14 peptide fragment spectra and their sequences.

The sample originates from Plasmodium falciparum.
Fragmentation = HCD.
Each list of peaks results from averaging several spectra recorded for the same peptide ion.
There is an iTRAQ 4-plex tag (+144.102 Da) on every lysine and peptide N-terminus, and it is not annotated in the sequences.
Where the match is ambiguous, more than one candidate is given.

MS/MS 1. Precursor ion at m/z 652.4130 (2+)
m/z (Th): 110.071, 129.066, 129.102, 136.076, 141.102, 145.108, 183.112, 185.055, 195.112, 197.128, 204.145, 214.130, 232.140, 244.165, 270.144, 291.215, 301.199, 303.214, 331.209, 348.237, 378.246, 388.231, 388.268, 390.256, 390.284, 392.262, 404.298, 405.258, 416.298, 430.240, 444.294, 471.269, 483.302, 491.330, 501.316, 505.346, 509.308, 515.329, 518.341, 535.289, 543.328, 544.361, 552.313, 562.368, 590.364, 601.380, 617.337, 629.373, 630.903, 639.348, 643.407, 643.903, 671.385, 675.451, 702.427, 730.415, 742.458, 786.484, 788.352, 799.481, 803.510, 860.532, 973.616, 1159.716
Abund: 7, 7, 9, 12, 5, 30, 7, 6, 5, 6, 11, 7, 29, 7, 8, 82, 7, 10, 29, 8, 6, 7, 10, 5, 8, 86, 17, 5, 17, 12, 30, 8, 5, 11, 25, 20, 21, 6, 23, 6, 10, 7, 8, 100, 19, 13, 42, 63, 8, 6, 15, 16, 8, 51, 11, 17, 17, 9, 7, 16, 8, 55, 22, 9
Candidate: SVLGQLGITK
Posterior probability: 0.99
Other possibilities: none found
Matched intensity: 66%
Peak identities:
ion	m/z
cleaved tag	145.108
a1	204.145
b1	232.140
y1	291.215
a2	303.214
b2	331.209
y2	392.262
a3	416.298
b3	444.294
b4-H2O	483.302
b4	501.316
y3	505.346
y4-H2O	544.361
y4	562.368
a5	601.380
b5	629.373
prec-H2O²⁺	643.407
prec-NH3²⁺	643.903
y5	675.451
b6	742.458
y6-NH3	786.484
b7	799.481
y6	803.510
y7	860.532
y8	973.616

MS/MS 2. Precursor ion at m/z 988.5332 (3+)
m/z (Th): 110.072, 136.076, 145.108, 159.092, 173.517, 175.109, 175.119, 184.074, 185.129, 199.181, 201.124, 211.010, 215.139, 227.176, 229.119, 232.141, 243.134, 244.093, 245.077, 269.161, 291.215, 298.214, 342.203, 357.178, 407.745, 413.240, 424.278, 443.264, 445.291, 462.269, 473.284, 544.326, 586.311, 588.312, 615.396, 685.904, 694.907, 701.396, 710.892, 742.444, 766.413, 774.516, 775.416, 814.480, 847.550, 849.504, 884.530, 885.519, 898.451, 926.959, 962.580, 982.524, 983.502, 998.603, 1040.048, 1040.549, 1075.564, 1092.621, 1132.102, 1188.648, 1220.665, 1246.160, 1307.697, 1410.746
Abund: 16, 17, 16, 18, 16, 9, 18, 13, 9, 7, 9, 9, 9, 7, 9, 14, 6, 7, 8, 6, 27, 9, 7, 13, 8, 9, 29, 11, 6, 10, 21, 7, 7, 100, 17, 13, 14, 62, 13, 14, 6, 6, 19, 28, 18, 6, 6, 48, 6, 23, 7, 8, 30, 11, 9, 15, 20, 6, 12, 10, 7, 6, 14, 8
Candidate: SLQDIIAILGMDELSEEDKLTVSR
Posterior probability: 0.99
Other possibilities: none found
Matched intensity: 73%
Peak identities:
ion	m/z
cleaved tag	145.108
y1	175.119
int(IA)	185.129
int(II-CO)	199.181
int(LS)	201.124
int(LT)	215.139
int(II)	227.176
int(DI)	229.119
b1	232.141
int(EL)	243.134
int(QD)	244.093
int(DE)	245.077
int(IIA)	298.214
int(DII)	342.203
int(LQD)	357.178
int(DIIA)	413.240
y6²⁺	424.278
a3	445.291
y4	462.269
b3	473.284
b4	588.312
b5	701.396
y11²⁺	710.892
y12-H2O²⁺	766.413
y12²⁺	775.416
b6	814.480
y6	847.550
b7	885.519
y14²⁺	898.451
y15²⁺	926.959
y7	962.580
prec-H2O³⁺	982.524
y16²⁺	983.502
b8	998.603
y17²⁺	1040.048
y17²⁺ isotope	1040.549
y18²⁺	1075.564
y19²⁺	1132.102
y20²⁺	1188.648
y9	1220.665
y21²⁺	1246.160
y10	1307.697

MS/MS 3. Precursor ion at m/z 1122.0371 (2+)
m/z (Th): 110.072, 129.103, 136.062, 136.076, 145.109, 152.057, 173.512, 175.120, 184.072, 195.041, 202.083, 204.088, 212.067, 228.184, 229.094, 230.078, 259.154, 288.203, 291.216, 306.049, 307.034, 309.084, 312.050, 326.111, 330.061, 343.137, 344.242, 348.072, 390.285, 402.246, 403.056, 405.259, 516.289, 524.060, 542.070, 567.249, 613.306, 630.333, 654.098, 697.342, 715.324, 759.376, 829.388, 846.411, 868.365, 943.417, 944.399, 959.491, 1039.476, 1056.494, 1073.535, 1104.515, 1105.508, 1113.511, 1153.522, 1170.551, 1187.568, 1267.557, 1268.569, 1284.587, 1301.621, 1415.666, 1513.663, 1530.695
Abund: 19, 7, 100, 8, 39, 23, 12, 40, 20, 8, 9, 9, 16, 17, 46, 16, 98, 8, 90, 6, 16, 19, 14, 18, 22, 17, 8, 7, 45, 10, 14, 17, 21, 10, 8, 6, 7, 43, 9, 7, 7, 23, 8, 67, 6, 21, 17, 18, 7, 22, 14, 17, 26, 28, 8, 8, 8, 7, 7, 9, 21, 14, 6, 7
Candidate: NNNLNNNNGIYNEHAVER
Posterior probability: 0.90
Other possibilities: none found
Matched intensity: 27%
Peak identities:
ion	m/z
imm(H)	110.072
imm(Y)	136.076
cleaved tag	145.109
y1	175.120
b1	259.154
int(NNN)	343.137
b5-NH3	697.342
b8-NH3	1039.476
b8	1056.494
b9	1113.511
y10-NH3	1170.551
y10	1187.568
y11-NH3	1284.587
y11	1301.621
y12	1415.666

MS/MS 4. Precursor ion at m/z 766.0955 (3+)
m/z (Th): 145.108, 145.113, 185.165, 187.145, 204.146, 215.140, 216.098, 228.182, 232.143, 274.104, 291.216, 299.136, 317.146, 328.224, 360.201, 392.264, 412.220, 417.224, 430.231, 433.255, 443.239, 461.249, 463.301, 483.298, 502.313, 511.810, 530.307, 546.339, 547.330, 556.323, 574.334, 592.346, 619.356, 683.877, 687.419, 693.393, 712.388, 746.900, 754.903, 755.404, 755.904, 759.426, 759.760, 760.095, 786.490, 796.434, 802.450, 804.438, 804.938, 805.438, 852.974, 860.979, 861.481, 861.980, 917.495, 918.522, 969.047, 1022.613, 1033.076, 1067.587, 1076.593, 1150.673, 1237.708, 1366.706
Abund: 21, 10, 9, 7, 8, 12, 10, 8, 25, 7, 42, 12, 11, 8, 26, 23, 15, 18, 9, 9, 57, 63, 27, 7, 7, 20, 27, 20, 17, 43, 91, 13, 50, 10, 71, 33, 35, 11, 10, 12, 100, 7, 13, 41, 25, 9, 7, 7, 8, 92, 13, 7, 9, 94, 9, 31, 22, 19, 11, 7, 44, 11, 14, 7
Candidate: SQTIIVSGESGAGKTEATK
Posterior probability: 0.99
Other possibilities: none found
Matched intensity: 83%
Peak identities:
ion	m/z
cleaved tag	145.108
int(TI-CO)	187.145
a1	204.146
int(TI)	215.140
int(SGA)	216.098
b1	232.143
int(SGE)	274.104
y1	291.216
int(TII)	328.224
b2	360.201
y2	392.264
a3	433.255
b3-H2O	443.239
b3	461.249
y3	463.301
y6²⁺	483.298
int(AGKT)	502.313
y7²⁺	511.810
a4	546.339
y8²⁺	547.330
b4-H2O	556.323
b4	574.334
y4	592.346
y10²⁺	619.356
y11²⁺	683.877
b5	687.419
y5	693.393
y12²⁺	712.388
y13-H2O²⁺	746.900
y13²⁺	755.904
prec-H2O³⁺	760.095
b6	786.490
y14-H2O²⁺	796.434
b14²⁺	802.450
y14²⁺	805.438
b15²⁺	852.974
y15²⁺	861.980
b16²⁺	917.495
y16²⁺	918.522
y17²⁺	969.047
y7	1022.613
y18²⁺	1033.076
y9	1150.673
y10	1237.708

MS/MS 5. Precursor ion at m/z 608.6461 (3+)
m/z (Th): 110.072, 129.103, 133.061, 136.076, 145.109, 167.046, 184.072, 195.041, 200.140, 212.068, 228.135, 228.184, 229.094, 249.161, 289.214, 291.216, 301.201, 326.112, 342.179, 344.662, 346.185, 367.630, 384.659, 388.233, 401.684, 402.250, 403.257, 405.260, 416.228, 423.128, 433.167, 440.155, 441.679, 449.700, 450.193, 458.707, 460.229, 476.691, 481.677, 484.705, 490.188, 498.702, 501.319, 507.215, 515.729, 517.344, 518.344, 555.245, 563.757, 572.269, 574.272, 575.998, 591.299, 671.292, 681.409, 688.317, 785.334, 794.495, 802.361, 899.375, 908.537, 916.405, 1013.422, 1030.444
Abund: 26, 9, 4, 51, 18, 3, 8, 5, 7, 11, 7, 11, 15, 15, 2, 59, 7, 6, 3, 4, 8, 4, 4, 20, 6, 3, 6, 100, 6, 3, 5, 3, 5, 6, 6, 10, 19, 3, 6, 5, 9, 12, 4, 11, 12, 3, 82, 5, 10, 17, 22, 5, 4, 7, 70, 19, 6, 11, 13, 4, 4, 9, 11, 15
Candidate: SNNNNNNNLYINK
Posterior probability: 0.99
Other possibilities: none found
Matched intensity: 68%
Peak identities:
ion	m/z
imm(Y)	136.076
cleaved tag	145.109
int(NL-CO)	200.140
int(NL)	228.135
int(NN)	229.094
y1	291.216
int(NNL)	342.179
b2	346.185
y2-NH3	388.233
y2	405.260
b3	460.229
y3-NH3	501.319
y3	518.344
b4	574.272
b5-NH3	671.292
y4	681.409
b5	688.317
b6-NH3	785.334
y5	794.495
b6	802.361
b7-NH3	899.375
y6	908.537
b7	916.405
b8-NH3	1013.422
b8	1030.444

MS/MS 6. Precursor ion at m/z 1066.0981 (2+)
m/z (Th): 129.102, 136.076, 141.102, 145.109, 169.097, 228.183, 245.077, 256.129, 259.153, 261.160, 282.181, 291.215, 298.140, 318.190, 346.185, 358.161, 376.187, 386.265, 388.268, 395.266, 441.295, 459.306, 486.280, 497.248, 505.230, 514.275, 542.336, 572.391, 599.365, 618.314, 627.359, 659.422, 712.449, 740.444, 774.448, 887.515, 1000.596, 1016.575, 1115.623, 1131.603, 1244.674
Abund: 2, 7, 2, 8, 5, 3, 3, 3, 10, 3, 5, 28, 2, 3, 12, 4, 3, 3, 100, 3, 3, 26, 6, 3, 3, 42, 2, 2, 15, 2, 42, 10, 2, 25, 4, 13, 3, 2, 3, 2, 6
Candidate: NSPAIIFIDEIDSIAPK
Posterior probability: 0.99
Other possibilities: none found
Matched intensity: 95%
Peak identities:
ion	m/z
int(PA-CO)	141.102
cleaved tag	145.109
int(PA)	169.097
int(DE)	245.077
int(SPA)	256.129
b1	259.153
int(IF)	261.160
int(PAI)	282.181
y1	291.215
a2	318.190
b2	346.185
int(IDE)	358.161
int(FID)	376.187
y2	388.268
int(PAII)	395.266
y3-H2O	441.295
y3	459.306
a4	486.280
b4-NH3	497.248
int(FIDE)	505.230
b4	514.275
int(PAIIF)	542.336
y4	572.391
a5	599.365
b5	627.359
y5	659.422
a6	712.449
b6	740.444
y6	774.448
b7	887.515
b8	1000.596
y8	1016.575
b9	1115.623
y9	1131.603
b10	1244.674

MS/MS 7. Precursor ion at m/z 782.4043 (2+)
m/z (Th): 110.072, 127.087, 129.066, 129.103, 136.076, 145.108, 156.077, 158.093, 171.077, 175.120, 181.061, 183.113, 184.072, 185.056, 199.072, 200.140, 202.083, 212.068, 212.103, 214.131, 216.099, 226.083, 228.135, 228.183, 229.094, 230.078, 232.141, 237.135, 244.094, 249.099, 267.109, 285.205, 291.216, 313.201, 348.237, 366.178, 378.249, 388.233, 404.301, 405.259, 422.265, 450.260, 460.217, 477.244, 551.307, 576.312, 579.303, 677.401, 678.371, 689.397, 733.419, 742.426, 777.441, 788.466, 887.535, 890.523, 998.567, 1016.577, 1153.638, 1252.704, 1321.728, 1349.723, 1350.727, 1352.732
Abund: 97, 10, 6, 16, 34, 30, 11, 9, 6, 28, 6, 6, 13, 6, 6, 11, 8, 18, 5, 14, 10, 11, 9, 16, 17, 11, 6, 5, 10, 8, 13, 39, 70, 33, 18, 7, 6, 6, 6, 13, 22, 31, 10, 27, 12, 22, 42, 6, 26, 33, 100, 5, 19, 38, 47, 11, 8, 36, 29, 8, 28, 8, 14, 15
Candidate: S[Phospho]VHEVVLVGGSTR
Posterior probability: 0.99
Other possibilities: none found
Matched intensity: 59%
Peak identities:
ion	m/z
imm(H)	110.072
cleaved tag	145.108
y1-NH3	158.093
y1	175.120
int(GGS-H2O)	184.072
int(GGS)	202.083
int(VH)	237.135
int(HE-H2O)	249.099
int(HE)	267.109
b2-H3PO4	313.201
int(VHE)	366.178
b3-H3PO4	450.260
y5-NH3	460.217
y5	477.244
y6	576.312
b4-H3PO4	579.303
b5-H3PO4	678.371
y7	689.397
prec-H3PO4²⁺	733.419
b6-H3PO4	777.441
y8	788.466
y9	887.535
b7-H3PO4	890.523
y10-H2O	998.567
y10	1016.577
y11	1153.638
y12	1252.704

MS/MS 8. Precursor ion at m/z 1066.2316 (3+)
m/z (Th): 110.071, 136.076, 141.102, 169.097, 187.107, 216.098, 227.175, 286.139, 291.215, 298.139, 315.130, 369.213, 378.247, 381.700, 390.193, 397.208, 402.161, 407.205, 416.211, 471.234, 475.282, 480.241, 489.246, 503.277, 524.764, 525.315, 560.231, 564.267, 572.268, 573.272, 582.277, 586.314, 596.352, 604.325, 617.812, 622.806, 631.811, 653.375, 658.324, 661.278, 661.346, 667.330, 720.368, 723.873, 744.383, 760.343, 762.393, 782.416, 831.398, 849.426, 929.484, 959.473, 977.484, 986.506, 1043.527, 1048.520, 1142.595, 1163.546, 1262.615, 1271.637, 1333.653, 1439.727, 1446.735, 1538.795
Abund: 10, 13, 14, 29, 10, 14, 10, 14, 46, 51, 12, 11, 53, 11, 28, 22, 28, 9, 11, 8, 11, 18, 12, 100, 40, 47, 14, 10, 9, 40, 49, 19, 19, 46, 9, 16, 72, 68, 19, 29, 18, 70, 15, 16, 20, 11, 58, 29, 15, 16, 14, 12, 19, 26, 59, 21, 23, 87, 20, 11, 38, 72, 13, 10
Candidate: NMITGTSQADVALLVVPAEVGGFEGAFSK
Posterior probability: 0.99
Other possibilities: none found
Matched intensity: 69%
Peak identities:
ion	m/z
int(PA-CO)	141.102
int(PA)	169.097
int(SQ)	216.098
int(LL)	227.175
int(ADV)	286.139
y1	291.215
int(PAE)	298.139
int(QAD)	315.130
y2	378.247
b2	390.193
int(VPAE)	397.208
int(SQAD)	402.161
a3	475.282
b3	503.277
y3	525.315
b4-H2O	586.314
y4	596.352
b4	604.325
y5	653.375
b5	661.346
y13²⁺	720.368
b6-H2O	744.383
b6	762.393
y6	782.416
b7	849.426
y7	929.484
b8-H2O	959.473
b8	977.484
y8	986.506
y9	1043.527
b9	1048.520
y10	1142.595
b10	1163.546
b11	1262.615
y11	1271.637
b12	1333.653
y13	1439.727
b13	1446.735
y14	1538.795

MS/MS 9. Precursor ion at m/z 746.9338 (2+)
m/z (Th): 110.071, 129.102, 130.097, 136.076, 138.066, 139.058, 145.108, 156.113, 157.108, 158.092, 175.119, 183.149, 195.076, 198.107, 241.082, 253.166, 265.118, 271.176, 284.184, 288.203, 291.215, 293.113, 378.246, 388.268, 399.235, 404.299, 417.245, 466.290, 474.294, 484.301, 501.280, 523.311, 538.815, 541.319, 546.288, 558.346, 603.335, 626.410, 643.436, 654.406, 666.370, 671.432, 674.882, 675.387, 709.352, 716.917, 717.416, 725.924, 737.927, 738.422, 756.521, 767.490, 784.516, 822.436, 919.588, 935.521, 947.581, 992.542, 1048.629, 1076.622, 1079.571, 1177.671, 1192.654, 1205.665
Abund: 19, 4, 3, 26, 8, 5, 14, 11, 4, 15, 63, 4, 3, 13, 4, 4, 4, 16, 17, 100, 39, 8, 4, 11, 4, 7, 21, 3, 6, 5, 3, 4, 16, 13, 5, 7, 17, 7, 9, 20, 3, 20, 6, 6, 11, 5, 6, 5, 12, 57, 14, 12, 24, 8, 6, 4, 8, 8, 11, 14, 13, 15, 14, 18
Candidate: RISGLIYEEIR
Posterior probability: 0.99
Other possibilities: none found
Matched intensity: 76%
Peak identities:
ion	m/z
imm(Y)	136.076
cleaved tag	145.108
y1-H2O	157.108
y1-NH3	158.092
y1	175.119
int(YE-CO)	265.118
y2-NH3	271.176
y2	288.203
int(YE)	293.113
y3-H2O	399.235
y3	417.245
b7²⁺	474.294
b3-NH3	484.301
b8²⁺	538.815
b4-NH3	541.319
y4	546.288
b4	558.346
b9²⁺	603.335
a5	643.436
b5-NH3	654.406
b5	671.432
y5	709.352
prec-H2O²⁺	737.927
prec-NH3²⁺	738.422
a6	756.521
b6-NH3	767.490
b6	784.516
y6	822.436
a7	919.588
y7	935.521
b7	947.581
y8	992.542
a8	1048.629
b8	1076.622
y9	1079.571
a9	1177.671
y10	1192.654
b9	1205.665

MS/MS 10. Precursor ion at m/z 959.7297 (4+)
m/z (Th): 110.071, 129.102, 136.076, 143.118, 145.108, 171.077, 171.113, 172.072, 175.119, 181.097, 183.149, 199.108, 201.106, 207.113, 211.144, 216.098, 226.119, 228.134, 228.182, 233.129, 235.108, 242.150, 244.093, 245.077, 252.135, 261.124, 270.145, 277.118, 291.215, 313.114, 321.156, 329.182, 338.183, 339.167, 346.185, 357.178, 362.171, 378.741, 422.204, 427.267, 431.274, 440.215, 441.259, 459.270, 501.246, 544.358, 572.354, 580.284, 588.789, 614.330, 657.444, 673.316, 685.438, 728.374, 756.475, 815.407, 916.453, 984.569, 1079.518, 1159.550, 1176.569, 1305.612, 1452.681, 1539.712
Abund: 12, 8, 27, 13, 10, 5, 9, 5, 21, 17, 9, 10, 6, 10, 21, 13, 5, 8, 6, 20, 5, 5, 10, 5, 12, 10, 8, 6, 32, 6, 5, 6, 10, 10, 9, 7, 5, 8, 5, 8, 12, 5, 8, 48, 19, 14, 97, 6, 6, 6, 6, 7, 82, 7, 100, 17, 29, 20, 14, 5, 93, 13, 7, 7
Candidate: NSLLLAPMPTASTSQILGNNESFEPYTSNIYYR
Posterior probability: 0.99
Other possibilities: none found
Matched intensity: 85%
Peak identities:
ion	m/z
imm(Y)	136.076
int(LG-CO)	143.118
cleaved tag	145.108
int(LG)	171.113
int(GN)	172.072
y1	175.119
int(PT-H2O)	181.097
int(PT)	199.108
int(SF-CO)	207.113
int(SQ)	216.098
int(NI)	228.134
int(PY-CO)	233.129
int(SF)	235.108
int(QI)	242.150
int(NE)	244.093
int(PTA-H2O)	252.135
int(PY)	261.124
int(PTA)	270.145
int(FE)	277.118
y2-NH3	321.156
int(SQI)	329.182
y2	338.183
b2	346.185
int(PTAS)	357.178
int(PYT)	362.171
a3	431.274
int(IYY)	440.215
b3-H2O	441.259
b3	459.270
y3	501.246
a4	544.358
b4	572.354
y9²⁺	588.789
y4	614.330
a5	657.444
b5	685.438
y5	728.374
b6	756.475
y6	815.407
y7	916.453
b8	984.569
y8	1079.518
y9-NH3	1159.550
y9	1176.569
y10	1305.612
y11	1452.681
y12	1539.712

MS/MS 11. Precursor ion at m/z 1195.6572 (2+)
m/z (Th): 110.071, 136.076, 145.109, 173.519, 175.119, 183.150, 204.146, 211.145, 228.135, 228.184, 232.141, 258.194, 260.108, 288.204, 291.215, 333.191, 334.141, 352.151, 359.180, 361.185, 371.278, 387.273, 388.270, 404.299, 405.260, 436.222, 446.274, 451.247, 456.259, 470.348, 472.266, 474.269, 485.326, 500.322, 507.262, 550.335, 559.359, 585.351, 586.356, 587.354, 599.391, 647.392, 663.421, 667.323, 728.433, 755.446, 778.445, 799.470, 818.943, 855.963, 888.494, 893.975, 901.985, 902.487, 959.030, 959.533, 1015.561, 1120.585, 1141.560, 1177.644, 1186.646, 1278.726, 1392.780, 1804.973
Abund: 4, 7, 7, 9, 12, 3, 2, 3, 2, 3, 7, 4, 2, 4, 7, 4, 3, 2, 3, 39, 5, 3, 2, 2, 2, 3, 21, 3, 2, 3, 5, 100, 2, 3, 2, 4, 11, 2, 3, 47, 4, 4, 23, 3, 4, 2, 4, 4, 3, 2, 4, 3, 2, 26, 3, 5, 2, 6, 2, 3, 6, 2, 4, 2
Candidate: SELLPAGWNNNKDLYVLR
Posterior probability: 0.99
Other possibilities: none found
Matched intensity: 74%
Peak identities:
ion	m/z
imm(Y)	136.076
cleaved tag	145.109
y1	175.119
int(LP-CO)	183.150
a1	204.146
int(LP)	211.145
b1	232.141
y2	288.204
a2	333.191
b2	361.185
y3	387.273
a3	446.274
b3-H2O	456.259
b3	474.269
y4	550.335
a4	559.359
b4	587.354
y5	663.421
b6	755.446
y6	778.445
y14-NH3²⁺	893.975
y14²⁺	902.487
y15²⁺	959.030
y15²⁺ isotope	959.533
prec-H2O²⁺	1186.646
y9	1278.726
y10	1392.780

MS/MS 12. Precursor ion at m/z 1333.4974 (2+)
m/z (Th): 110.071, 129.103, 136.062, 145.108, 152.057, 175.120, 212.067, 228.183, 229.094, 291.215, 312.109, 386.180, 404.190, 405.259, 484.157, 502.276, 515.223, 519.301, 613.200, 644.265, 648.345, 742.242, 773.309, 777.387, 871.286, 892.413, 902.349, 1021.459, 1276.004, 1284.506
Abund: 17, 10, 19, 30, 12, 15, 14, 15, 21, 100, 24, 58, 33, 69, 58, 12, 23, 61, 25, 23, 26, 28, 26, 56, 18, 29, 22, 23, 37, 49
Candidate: S[Phospho]GDEEEEEEEEEEDEENNK
Posterior probability: 0.99
Other possibilities: none found
Matched intensity: 82%
Peak identities:
ion	m/z
cleaved tag	145.108
int(NN)	229.094
y1	291.215
b1	312.109
b3-H3PO4	386.180
y2	405.259
b3	484.157
y3-NH3	502.276
b4-H3PO4	515.223
y3	519.301
b4	613.200
b5-H3PO4	644.265
y4	648.345
b5	742.242
b6-H3PO4	773.309
y5	777.387
b6	871.286
y6	892.413
b7-H3PO4	902.349
y7	1021.459
prec-H3PO4²⁺	1284.506

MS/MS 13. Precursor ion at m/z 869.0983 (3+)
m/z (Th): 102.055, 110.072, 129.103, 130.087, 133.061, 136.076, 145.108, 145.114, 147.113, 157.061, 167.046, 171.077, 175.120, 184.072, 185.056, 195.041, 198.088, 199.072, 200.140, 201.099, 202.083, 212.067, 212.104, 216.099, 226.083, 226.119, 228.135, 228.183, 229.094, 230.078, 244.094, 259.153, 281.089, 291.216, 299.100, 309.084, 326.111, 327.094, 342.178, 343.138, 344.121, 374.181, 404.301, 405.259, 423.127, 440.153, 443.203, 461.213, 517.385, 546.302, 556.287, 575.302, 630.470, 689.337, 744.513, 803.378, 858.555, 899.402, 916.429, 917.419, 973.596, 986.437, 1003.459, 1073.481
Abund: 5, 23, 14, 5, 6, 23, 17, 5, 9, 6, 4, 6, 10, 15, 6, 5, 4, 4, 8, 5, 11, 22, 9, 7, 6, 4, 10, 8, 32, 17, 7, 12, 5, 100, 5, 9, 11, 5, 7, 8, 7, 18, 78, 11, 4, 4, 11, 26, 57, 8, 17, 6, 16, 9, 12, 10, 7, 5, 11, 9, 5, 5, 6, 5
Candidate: NDSINNNSSSNNNNNNNIILK
Posterior probability: 0.99
Other possibilities: none found
Matched intensity: 61%
Peak identities:
ion	m/z
cleaved tag	145.108
int(NS-H2O)	184.072
int(IN-CO)	200.140
int(NN-CO)	201.099
int(NS)	202.083
int(IN)	228.135
int(NN)	229.094
b1	259.153
y1	291.216
int(INN)	342.178
int(NNN)	343.138
b2	374.181
y2	404.301
b3-H2O	443.203
b3	461.213
y3	517.385
b4-H2O	556.287
y4	630.470
y5	744.513
y6	858.555
b7-NH3	899.402
b7	916.429
b7 isotope	917.419
b8-NH3	986.437
b8	1003.459

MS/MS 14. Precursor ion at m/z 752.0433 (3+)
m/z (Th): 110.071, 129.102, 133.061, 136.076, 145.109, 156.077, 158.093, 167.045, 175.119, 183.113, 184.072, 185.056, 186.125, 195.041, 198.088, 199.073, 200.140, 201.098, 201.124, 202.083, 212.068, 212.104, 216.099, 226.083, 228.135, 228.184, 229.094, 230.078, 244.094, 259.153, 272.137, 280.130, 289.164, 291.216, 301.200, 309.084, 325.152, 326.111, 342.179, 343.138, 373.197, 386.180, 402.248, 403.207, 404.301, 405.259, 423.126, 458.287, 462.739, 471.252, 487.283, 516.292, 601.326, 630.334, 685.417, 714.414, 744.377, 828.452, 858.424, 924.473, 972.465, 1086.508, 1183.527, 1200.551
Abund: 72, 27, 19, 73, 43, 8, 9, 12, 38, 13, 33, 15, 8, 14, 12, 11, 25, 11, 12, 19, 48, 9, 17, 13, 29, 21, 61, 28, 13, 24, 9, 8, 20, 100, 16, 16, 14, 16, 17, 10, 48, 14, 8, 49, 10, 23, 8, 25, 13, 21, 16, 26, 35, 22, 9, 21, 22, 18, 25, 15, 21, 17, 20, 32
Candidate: NNININNINNNNNNINNR
Posterior probability: 0.99
Other possibilities: none found
Matched intensity: 34%
Peak identities:
ion	m/z
cleaved tag	145.109
y1-NH3	158.093
y1	175.119
b1	259.153
y2-NH3	272.137
y2	289.164
int(NIN)	342.179
int(NNN)	343.138
b2	373.197
y3-NH3	386.180
y3	403.207
a3	458.287
y4	516.292
y5	630.334
y6	744.377
y7	858.424
b7-NH3	924.473
y8	972.465
y9	1086.508
y10-NH3	1183.527
y10	1200.551